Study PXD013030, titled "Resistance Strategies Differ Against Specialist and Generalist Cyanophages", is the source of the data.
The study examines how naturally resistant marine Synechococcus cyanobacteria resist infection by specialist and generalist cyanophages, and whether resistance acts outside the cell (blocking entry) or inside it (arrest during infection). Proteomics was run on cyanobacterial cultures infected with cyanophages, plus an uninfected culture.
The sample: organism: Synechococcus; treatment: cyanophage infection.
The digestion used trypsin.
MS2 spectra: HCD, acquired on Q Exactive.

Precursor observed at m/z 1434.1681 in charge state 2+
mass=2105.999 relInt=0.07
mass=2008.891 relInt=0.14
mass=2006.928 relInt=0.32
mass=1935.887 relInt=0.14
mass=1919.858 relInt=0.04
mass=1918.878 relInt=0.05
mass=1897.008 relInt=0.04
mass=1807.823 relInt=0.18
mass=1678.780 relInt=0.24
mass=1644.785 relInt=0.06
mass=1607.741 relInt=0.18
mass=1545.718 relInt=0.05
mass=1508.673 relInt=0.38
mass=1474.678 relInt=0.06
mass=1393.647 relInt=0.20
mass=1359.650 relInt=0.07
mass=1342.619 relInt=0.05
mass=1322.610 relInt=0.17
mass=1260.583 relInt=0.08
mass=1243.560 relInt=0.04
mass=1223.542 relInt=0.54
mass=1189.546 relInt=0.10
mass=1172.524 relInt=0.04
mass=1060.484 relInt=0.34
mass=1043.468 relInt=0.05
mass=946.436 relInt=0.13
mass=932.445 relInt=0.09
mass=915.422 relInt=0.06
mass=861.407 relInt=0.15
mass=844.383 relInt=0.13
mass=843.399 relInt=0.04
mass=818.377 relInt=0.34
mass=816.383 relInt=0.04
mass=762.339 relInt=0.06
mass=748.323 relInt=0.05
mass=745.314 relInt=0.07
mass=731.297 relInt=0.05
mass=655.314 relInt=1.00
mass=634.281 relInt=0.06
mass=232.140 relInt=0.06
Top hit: LAGNYDQVAQEAVDAVYNQYPN(-17.03)GATGR
ID confidence: favoured
Fragment assignments: 232.140 (y2), 655.314 (y7), 818.377 (y8), 946.436 (y9), 1060.484 (y10), 1223.542 (y11), 1322.610 (y12), 1393.647 (y13), 1508.673 (y14), 1607.741 (y15), 1678.780 (y16), 1935.887 (y18), 2006.928 (y19), 2105.999 (y20), 634.281 (b6), 762.339 (b7), 861.407 (b8), 932.445 (b9), 1189.546 (b11), 1260.583 (b12), 1359.650 (b13), 1474.678 (b14), 1545.718 (b15), 1644.785 (b16), 745.314 (b7-NH3), 843.399 (b8-H2O), 844.383 (b8-NH3), 915.422 (b9-NH3), 1043.468 (b10-NH3), 1172.524 (b11-NH3), 1243.560 (b12-NH3), 1342.619 (b13-NH3)